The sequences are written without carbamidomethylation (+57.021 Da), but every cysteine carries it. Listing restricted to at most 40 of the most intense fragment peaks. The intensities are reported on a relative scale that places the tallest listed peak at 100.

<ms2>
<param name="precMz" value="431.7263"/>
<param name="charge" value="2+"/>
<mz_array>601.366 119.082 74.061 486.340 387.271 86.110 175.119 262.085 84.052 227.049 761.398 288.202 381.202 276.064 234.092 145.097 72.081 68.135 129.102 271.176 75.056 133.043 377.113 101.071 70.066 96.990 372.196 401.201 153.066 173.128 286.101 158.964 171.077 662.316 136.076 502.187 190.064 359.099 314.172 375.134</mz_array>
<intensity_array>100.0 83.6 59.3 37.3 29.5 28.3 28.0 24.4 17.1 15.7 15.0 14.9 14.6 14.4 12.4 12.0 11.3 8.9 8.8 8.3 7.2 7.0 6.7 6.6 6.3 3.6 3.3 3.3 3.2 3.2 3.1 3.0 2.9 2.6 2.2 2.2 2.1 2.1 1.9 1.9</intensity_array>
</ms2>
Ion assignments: 175.119 = y(1) +R | 288.202 = y(2) +I | 387.271 = y(3) +V | 486.340 = y(4) +V | 601.366 = y(5) +D | 761.398 = y(6) +C | 381.202 = y(6)^2 | 262.085 = b(2) +TC | 377.113 = b(3) +D | 271.176 = y(2)-NH3 | 372.196 = y(6)-H2O^2 | 359.099 = b(3)-H2O | 74.061 = a(1) | 234.092 = a(2) | 276.064 = CD internal | 314.172 = DVV internal | 375.134 = CDV internal | 72.081 = immonium V | 133.043 = immonium C(cam)
What it could be:
1) TCDVVIR | 0.99
PTMs: only the fixed ones
Precursor error: +0.2 ppm
Bond coverage: 6 of 6

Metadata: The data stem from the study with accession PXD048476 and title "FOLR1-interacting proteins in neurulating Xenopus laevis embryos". The sample under study is from Xenopus laevis. Stage 16 embryo lysates; FOLR1 immunoprecipitation with cross-linked protein G beads; short SDS-PAGE run; in-gel trypsin digestion; nanoLC C18 separation on Q Exactive Plus; top 15 HCD data-dependent acquisition; X! Tandem search. Cleaved with trypsin.